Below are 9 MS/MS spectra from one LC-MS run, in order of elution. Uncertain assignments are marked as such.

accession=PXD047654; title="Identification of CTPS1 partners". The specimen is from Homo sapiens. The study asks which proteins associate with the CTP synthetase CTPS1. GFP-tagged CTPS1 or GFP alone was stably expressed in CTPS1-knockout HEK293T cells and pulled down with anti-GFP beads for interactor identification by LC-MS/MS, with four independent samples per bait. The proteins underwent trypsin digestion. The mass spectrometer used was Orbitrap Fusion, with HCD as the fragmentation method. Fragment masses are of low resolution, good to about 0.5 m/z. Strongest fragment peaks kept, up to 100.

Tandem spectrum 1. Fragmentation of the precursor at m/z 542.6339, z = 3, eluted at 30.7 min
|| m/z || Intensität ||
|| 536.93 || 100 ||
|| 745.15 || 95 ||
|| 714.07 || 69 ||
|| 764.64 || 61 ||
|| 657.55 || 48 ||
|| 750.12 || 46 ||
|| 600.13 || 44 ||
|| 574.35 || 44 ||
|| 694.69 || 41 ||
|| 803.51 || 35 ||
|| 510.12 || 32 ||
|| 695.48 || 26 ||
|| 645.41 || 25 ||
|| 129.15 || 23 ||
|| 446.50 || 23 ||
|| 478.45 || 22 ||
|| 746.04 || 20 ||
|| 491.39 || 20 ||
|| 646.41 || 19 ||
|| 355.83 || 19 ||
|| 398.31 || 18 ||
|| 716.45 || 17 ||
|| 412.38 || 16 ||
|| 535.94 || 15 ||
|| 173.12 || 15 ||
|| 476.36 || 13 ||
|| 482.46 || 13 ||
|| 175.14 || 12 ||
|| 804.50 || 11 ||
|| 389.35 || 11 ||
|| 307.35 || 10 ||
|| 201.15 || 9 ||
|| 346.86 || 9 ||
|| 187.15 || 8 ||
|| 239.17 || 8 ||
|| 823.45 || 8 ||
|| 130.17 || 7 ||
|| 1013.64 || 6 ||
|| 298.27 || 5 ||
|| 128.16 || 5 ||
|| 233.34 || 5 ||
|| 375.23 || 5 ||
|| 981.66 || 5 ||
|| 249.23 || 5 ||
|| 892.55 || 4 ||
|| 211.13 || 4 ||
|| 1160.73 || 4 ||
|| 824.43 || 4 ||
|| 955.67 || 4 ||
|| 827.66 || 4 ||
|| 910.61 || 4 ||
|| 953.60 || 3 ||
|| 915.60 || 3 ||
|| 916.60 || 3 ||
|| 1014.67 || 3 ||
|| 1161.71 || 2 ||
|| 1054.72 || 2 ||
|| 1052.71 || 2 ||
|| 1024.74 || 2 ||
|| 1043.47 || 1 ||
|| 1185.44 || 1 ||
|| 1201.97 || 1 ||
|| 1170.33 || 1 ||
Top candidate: GAALAGPGPGLRAAGFSR 35%
Measured neutral mass: 1624.880 Da
Assignments: {"175.14": "y1+", "764.64": "y7+", "657.55": "y14++", "714.07": "y15++", "476.36": "y15+++", "129.15": "b2+", "298.27": "b8++", "346.86": "b9++", "375.23": "b10++", "510.12": "b12++", "1160.73": "b14+", "1013.64": "y10-H2O+", "535.94": "y11-H2O++", "536.93": "prec-H2O+++", "1014.67": "y10-H2O+ 13C", "1161.71": "b14+ 13C"}

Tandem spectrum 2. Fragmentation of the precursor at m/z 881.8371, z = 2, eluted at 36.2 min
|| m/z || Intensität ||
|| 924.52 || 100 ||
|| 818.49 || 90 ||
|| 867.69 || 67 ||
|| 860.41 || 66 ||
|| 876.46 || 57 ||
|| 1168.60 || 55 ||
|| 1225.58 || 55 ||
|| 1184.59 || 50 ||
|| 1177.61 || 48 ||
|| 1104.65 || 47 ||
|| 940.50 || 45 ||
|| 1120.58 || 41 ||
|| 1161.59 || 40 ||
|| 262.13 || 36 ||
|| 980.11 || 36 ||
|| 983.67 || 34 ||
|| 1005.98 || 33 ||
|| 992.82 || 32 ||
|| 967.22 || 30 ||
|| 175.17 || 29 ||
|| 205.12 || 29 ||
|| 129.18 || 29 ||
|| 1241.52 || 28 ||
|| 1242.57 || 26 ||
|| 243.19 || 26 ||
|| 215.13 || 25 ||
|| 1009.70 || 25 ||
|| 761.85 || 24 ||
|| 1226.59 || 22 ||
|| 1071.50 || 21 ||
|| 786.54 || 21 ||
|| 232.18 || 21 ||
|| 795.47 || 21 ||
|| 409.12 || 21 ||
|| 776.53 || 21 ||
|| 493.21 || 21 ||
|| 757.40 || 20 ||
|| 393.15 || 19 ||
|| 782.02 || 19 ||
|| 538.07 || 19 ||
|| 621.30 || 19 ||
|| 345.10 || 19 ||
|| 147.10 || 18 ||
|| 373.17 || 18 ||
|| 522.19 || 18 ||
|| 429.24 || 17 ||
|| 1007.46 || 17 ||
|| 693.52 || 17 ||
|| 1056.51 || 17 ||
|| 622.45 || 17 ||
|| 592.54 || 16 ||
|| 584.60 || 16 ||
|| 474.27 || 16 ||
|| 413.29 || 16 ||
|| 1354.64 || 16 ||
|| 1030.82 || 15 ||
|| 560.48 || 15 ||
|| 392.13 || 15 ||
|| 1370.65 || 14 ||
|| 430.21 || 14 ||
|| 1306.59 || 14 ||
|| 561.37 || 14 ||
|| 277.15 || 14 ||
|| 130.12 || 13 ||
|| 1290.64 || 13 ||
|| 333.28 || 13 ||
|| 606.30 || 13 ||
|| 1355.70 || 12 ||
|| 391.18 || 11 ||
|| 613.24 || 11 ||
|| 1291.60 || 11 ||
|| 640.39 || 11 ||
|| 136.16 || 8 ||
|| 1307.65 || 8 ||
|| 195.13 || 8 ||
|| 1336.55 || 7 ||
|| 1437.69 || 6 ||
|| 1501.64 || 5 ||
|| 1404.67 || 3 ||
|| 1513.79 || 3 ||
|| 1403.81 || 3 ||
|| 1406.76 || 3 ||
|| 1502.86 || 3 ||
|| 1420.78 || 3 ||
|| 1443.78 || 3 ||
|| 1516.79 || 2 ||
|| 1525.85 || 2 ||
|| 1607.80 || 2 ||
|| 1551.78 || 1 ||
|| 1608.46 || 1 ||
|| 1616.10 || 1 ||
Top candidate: unknown
Measured neutral mass: 1761.660 Da

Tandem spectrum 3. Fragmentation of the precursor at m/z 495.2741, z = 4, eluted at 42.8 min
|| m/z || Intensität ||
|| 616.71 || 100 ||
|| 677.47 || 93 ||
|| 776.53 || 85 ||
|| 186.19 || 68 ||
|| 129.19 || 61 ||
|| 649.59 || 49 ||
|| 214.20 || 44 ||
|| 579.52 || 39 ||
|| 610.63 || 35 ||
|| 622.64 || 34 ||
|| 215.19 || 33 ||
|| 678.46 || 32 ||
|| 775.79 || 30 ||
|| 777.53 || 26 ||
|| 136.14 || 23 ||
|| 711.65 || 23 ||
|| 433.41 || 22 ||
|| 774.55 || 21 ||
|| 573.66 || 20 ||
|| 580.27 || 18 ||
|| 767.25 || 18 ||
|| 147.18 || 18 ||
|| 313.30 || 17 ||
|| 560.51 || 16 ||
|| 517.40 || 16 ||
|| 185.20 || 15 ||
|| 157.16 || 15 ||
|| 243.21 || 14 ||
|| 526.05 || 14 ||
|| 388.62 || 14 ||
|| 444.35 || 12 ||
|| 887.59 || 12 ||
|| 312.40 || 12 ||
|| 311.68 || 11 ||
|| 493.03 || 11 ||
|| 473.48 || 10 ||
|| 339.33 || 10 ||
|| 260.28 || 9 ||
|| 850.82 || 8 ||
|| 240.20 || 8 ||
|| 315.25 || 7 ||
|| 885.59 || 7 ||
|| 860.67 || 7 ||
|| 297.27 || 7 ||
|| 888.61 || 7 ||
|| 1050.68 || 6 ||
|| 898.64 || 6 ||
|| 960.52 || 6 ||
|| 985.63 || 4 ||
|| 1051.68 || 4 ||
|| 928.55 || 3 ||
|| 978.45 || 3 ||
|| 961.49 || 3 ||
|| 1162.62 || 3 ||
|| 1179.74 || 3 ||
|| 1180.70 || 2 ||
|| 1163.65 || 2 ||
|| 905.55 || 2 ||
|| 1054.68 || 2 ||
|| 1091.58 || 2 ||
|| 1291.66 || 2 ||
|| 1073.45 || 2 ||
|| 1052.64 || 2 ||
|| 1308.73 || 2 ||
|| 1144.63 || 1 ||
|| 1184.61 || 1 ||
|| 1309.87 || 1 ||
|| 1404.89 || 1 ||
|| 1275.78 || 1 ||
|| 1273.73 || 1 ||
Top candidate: no confident match
Measured neutral mass: 1977.067 Da

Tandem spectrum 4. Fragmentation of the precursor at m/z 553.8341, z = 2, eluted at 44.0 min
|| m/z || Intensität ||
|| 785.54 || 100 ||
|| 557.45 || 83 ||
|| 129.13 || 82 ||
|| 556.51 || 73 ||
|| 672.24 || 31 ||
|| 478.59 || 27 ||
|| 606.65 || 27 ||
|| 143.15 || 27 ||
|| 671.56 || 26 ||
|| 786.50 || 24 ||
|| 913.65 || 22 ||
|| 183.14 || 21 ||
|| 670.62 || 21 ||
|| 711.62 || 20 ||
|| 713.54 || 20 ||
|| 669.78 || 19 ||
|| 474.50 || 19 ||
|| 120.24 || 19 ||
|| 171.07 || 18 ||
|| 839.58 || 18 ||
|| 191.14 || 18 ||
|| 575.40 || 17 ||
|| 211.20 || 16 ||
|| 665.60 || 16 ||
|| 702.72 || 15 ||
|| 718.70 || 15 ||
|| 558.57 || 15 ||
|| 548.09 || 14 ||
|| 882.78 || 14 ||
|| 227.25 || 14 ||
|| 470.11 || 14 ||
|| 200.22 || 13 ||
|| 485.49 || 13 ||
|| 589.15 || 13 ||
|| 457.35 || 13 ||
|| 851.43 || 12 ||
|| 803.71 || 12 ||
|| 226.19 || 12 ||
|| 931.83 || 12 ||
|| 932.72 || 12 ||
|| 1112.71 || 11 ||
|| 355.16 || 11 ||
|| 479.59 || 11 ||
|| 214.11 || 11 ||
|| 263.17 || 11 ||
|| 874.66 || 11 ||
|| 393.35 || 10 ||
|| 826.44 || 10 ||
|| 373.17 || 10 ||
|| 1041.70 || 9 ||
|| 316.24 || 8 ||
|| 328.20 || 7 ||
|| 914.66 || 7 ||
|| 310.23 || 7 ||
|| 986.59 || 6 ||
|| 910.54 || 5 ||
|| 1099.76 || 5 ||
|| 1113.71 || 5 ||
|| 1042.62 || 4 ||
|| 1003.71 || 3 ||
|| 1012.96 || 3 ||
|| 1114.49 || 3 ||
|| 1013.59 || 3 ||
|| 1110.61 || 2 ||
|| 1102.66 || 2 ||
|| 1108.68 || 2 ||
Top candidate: no confident match
Measured neutral mass: 1105.654 Da

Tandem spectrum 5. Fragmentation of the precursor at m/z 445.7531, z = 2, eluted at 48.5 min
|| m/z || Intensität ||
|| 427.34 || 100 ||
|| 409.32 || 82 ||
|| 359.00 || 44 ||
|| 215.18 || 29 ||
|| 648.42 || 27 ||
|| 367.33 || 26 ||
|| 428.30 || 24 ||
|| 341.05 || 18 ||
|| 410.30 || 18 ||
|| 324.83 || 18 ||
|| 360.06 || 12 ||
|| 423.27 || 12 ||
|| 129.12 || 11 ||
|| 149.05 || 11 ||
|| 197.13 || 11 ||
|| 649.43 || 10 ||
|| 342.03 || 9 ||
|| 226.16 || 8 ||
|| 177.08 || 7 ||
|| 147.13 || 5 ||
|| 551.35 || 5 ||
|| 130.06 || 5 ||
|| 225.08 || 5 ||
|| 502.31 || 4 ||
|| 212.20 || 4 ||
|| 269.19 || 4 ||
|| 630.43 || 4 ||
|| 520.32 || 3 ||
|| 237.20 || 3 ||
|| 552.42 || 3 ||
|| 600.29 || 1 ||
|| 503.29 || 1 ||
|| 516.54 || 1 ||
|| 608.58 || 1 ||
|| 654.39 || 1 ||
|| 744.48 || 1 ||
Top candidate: ELPSFLGK 50%; else EIKTTNGK 10%
Different peptides fit this precursor.
Measured neutral mass: 889.492 Da
Assignments (first sequence): {"147.13": "y1+", "551.35": "y5+", "648.42": "y6+", "324.83": "y6++", "427.34": "b4+", "129.12": "y1-H2O+", "630.43": "y6-H2O+", "225.08": "b2-H2O+", "226.16": "b2-NH3+", "409.32": "b4-H2O+", "215.18": "a2+", "410.30": "b4-H2O+ 13C", "428.30": "b4+ 13C", "649.43": "y6+ 13C"}

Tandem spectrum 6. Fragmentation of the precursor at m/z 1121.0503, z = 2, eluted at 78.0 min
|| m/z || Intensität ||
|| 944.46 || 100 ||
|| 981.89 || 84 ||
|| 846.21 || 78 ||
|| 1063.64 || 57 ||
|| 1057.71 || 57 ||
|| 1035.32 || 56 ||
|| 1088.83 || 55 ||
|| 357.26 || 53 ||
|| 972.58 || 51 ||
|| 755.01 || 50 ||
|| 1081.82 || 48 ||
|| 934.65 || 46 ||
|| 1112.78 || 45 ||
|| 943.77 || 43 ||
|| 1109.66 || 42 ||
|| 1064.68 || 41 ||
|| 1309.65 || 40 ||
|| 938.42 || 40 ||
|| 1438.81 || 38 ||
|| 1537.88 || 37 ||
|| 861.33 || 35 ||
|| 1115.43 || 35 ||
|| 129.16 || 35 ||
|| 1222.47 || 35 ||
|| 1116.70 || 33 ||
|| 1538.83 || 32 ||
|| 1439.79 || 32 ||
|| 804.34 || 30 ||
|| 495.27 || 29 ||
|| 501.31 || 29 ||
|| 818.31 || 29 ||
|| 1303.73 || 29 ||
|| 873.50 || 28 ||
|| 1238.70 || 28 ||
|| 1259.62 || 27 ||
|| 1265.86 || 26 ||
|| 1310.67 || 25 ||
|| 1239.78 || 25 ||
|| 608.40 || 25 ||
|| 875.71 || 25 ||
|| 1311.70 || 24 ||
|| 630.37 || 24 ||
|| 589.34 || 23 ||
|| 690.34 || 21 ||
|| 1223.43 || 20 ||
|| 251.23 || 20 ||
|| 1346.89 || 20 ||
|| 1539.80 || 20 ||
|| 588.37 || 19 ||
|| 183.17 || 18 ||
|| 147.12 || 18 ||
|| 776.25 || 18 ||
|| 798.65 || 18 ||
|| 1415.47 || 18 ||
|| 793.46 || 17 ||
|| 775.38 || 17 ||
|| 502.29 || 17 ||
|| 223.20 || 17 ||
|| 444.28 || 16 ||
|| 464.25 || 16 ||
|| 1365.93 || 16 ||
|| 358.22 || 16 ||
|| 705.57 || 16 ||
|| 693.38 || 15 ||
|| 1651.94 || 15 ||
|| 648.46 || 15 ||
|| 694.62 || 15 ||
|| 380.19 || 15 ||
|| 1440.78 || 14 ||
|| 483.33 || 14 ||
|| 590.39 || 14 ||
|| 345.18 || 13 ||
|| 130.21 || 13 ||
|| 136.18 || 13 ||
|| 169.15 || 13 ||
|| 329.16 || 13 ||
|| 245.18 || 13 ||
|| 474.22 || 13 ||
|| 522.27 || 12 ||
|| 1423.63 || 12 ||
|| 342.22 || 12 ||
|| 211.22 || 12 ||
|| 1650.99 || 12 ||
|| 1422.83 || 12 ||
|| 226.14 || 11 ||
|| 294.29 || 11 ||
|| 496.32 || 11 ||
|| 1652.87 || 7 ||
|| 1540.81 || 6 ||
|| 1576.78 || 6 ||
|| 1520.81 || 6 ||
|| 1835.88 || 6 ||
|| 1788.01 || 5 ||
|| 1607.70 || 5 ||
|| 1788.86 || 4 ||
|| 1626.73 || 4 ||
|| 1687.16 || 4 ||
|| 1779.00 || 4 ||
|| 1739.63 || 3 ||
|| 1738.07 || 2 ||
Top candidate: unknown
Measured neutral mass: 2240.086 Da

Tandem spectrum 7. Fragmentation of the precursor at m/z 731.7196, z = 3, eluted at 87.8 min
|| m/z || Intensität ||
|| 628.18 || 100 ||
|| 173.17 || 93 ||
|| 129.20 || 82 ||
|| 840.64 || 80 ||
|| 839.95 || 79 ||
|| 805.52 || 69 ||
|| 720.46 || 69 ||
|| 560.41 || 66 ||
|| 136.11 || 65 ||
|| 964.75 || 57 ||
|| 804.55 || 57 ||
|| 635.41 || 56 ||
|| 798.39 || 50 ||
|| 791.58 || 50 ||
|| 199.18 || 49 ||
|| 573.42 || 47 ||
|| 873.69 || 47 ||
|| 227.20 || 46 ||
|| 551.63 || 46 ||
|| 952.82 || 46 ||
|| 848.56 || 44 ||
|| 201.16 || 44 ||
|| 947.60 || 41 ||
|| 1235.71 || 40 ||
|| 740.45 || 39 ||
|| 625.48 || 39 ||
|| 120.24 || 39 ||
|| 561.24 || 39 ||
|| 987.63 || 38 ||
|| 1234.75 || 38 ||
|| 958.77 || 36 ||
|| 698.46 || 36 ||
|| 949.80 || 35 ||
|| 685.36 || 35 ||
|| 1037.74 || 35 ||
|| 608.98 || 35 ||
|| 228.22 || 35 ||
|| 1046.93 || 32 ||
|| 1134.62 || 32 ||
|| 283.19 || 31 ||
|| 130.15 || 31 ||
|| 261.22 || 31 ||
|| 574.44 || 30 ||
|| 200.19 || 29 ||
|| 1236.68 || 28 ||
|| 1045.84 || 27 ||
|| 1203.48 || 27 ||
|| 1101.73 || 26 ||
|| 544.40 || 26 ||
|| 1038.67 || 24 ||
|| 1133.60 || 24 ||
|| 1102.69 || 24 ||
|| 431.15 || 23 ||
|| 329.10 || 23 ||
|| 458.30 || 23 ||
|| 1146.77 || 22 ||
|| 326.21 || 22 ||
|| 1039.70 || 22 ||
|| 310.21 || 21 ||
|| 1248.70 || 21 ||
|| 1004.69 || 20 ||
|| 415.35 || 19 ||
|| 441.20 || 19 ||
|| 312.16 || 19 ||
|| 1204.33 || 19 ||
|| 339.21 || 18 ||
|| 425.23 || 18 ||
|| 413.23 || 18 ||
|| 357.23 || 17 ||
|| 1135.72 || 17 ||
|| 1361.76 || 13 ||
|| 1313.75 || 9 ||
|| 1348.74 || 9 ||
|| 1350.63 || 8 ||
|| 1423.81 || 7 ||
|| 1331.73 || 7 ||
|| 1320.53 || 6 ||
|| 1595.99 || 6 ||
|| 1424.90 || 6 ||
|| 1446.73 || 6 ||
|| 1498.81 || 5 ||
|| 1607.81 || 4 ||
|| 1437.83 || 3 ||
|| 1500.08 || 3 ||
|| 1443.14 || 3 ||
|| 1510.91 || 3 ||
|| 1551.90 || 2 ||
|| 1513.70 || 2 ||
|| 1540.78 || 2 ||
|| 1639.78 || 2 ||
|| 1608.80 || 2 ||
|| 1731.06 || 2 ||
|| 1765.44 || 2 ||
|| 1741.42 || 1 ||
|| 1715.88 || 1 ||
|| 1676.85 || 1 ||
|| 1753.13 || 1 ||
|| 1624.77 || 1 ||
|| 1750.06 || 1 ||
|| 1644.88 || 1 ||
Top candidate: unidentified
Measured neutral mass: 2192.137 Da

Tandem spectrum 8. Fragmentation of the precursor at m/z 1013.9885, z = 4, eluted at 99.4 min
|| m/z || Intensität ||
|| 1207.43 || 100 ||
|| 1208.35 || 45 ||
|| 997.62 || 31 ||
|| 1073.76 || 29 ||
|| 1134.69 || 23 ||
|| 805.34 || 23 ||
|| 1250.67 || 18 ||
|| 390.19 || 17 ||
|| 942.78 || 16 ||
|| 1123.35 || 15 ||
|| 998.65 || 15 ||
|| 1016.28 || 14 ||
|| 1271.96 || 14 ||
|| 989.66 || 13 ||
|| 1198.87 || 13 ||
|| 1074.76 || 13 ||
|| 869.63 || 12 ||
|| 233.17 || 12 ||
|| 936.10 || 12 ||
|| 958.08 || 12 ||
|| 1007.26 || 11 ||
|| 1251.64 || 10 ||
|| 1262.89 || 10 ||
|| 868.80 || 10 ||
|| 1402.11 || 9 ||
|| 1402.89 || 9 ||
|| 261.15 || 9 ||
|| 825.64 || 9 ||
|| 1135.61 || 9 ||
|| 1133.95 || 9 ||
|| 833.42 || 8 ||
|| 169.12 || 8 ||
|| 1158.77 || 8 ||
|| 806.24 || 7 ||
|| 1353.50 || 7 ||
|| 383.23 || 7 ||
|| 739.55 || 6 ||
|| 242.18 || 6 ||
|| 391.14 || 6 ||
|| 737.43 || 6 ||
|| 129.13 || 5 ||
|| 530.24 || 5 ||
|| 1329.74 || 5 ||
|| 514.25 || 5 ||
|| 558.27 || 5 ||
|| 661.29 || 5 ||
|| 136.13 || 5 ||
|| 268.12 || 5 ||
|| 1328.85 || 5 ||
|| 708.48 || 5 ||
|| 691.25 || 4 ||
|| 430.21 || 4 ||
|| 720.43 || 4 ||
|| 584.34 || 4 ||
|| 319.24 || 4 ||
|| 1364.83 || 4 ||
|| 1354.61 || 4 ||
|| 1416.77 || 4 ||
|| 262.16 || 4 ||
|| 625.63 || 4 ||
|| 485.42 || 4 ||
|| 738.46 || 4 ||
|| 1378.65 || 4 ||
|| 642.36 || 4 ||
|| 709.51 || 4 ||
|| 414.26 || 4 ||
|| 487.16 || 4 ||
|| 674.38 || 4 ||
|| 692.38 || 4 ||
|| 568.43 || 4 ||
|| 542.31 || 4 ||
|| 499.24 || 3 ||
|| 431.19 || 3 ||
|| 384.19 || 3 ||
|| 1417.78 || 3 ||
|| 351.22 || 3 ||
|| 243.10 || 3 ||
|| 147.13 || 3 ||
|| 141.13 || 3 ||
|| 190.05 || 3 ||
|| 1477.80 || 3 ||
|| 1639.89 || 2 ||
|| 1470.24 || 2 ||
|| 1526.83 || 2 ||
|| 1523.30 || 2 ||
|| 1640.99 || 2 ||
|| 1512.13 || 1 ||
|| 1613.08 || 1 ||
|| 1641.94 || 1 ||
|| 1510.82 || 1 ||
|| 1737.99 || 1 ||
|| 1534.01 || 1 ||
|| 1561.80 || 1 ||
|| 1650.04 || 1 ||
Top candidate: not identified
Measured neutral mass: 4051.925 Da

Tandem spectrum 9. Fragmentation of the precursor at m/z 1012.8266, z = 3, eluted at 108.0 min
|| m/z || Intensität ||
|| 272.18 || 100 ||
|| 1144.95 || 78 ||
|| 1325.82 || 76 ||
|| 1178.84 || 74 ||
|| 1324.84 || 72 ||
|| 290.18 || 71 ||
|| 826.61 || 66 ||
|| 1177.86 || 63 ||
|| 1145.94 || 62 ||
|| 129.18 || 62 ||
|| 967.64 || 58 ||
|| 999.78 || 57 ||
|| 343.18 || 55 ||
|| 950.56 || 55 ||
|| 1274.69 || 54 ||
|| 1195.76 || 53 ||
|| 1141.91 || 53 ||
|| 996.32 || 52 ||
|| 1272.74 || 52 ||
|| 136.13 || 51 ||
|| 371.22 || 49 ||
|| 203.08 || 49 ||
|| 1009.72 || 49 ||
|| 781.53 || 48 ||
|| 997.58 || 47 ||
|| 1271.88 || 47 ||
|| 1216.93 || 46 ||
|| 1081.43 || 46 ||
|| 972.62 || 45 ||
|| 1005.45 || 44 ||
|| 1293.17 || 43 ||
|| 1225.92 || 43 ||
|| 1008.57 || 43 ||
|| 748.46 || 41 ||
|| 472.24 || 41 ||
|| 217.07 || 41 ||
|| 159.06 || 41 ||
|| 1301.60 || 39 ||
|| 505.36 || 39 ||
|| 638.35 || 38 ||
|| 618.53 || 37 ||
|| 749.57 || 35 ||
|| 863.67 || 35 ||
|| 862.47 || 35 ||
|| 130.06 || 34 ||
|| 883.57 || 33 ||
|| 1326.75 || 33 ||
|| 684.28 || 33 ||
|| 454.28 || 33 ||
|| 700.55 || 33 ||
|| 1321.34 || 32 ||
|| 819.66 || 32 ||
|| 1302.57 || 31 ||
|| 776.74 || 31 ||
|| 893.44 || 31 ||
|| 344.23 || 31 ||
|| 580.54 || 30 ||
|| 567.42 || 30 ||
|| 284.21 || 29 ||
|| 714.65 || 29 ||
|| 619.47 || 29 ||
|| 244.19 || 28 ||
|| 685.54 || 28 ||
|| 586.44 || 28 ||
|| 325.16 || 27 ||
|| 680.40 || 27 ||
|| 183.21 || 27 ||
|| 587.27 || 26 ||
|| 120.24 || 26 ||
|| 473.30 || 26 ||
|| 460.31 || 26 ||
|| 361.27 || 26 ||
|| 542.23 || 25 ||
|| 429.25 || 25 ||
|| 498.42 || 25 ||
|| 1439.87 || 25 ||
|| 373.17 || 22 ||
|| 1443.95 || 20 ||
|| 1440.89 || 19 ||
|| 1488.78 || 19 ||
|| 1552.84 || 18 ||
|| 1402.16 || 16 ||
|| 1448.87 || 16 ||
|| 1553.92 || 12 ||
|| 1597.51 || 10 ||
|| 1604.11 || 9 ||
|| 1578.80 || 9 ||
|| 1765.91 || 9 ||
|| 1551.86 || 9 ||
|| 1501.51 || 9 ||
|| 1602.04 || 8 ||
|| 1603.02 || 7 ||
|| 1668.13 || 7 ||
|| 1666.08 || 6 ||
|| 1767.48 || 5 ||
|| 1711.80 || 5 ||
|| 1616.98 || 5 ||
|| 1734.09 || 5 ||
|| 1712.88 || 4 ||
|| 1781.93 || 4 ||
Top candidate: SDSVTDSGPTFNYLLDM[+15.9949]PLWYLTKEK 98%
Theoretical neutral mass: 3035.4474 Da
Precursor mass error: +3.5 ppm
Measured neutral mass: 3035.458 Da
Residues whose order the peaks leave open: S1-D2, T5-D6, S7-G8, P9-Y13, P18-L19, T23-K26
Assignments: {"505.36": "y4+", "618.53": "y5+", "781.53": "y6+", "967.64": "y7+", "1177.86": "y9+", "1439.87": "y11+", "1552.84": "y12+", "1666.08": "y13+", "1144.95": "y18++", "1216.93": "y20++", "883.57": "y22+++", "203.08": "b2+", "290.18": "b3+", "1712.88": "b16+", "129.18": "y1-H2O+", "272.18": "b3-H2O+", "371.22": "b4-H2O+", "472.24": "b5-H2O+", "361.27": "a4+", "1324.84": "y10+ or y22++", "120.24": "immonium F", "136.13": "immonium Y", "159.06": "immonium W", "1440.89": "y11+ 13C", "1553.92": "y12+ 13C"}